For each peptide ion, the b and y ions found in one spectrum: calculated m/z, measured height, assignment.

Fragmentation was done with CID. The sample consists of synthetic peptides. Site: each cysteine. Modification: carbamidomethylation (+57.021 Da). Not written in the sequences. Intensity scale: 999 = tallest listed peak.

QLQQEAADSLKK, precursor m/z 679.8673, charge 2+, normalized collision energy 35
475.324 833 y_4
590.351 333 y_5
615.838 166 y_11 2+
627.310 166 b_5
661.388 999 y_6
732.425 666 y_7
861.468 500 y_8
884.411 166 b_8
989.526 500 y_9
1117.585 333 y_10

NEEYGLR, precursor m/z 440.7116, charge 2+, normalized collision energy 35
175.119 50 y_1
244.093 519 b_2
288.203 20 y_2
345.224 240 y_3
373.135 230 b_3
383.690 30 y_6 2+
508.288 509 y_4
536.199 80 b_4
637.330 999 y_5
706.304 30 b_6
766.373 20 y_6

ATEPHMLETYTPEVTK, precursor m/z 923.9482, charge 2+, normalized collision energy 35
347.229 40 y_3
476.271 10 y_4
536.246 40 b_5
573.324 270 y_5
656.329 10 y_11 2+
667.287 110 b_6
674.372 150 y_6
724.858 130 y_12 2+
750.837 10 b_13 2+
773.385 999 y_13 2+
780.371 120 b_7
800.372 10 b_14 2+
837.435 140 y_7
850.895 20 b_15 2+
888.430 40 y_15 2+
909.413 100 b_8
938.483 190 y_8
1010.461 50 b_9
1067.526 360 y_9
1173.525 110 b_10
1180.610 400 y_10
1274.572 220 b_11
1311.650 270 y_11
1448.709 40 y_12
1500.667 30 b_13
1545.762 70 y_13
1599.736 70 b_14
1700.784 20 b_15

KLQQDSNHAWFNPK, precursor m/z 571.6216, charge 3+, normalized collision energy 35
242.186 40 b_2
244.166 120 y_2
249.655 10 b_4 2+
346.182 20 y_5 2+
358.208 60 y_3
370.245 30 b_3
381.700 20 y_6 2+
407.706 10 b_7 2+
450.230 200 y_7 2+
476.236 629 b_8 2+
498.303 160 b_4
505.277 210 y_4
507.251 60 y_8 2+
511.754 320 b_9 2+
550.767 609 y_9 2+
604.794 160 b_10 2+
608.281 80 y_10 2+
613.330 320 b_5
672.310 140 y_11 2+
678.328 110 b_11 2+
691.356 679 y_5
700.362 50 b_6
735.350 529 b_12 2+
736.339 330 y_12 2+
762.393 430 y_6
783.876 440 b_13 2+
792.881 999 y_13 2+
814.405 190 b_7
899.452 40 y_7
951.464 30 b_8
1013.495 30 y_8
1022.501 30 b_9
1208.581 10 b_10
1215.554 20 y_10